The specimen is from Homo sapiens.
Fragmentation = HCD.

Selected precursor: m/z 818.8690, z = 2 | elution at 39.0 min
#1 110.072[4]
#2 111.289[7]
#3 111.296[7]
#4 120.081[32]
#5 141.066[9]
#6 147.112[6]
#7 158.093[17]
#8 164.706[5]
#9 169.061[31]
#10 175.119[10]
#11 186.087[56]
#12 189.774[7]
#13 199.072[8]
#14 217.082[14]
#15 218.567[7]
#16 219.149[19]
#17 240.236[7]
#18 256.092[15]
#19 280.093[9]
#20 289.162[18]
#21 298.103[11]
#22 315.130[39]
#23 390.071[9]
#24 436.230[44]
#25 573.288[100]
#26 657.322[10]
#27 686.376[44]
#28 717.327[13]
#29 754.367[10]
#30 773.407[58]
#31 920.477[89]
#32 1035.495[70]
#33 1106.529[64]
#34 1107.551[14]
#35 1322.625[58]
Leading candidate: NAESEADFSIHFNR, almost certain, 99%
Modifications: none | Formula: C70H101N21O25 | Monoisotopic mass: 1635.7277 Da | Backbone bonds with an ion: 11 of 13 | Order taken from the database: N1-A2, S4-E5
Marked peaks:
#1 110.072[4] "H immonium"
#2 111.289[7] "?"
#3 111.296[7] "?"
#4 120.081[32] "F immonium"
#5 141.066[9] "?"
#6 147.112[6] "?"
#7 158.093[17] "a2"
#8 164.706[5] "?"
#9 169.061[31] "b2-NH3"
#10 175.119[10] "y1"
#11 186.087[56] "b2"
#12 189.774[7] "?"
#13 199.072[8] "ES-H2O internal"
#14 217.082[14] "ES internal"
#15 218.567[7] "?"
#16 219.149[19] "?"
#17 240.236[7] "?"
#18 256.092[15] "?"
#19 280.093[9] "?"
#20 289.162[18] "y2"
#21 298.103[11] "b3-NH3"
#22 315.130[39] "b3"
#23 390.071[9] "?"
#24 436.230[44] "y3"
#25 573.288[100] "y4"
#26 657.322[10] "?"
#27 686.376[44] "y5"
#28 717.327[13] "y12-H2O²⁺"
#29 754.367[10] "?"
#30 773.407[58] "y6"
#31 920.477[89] "y7"
#32 1035.495[70] "y8"
#33 1106.529[64] "y9"
#34 1107.551[14] "?"
#35 1322.625[58] "y11"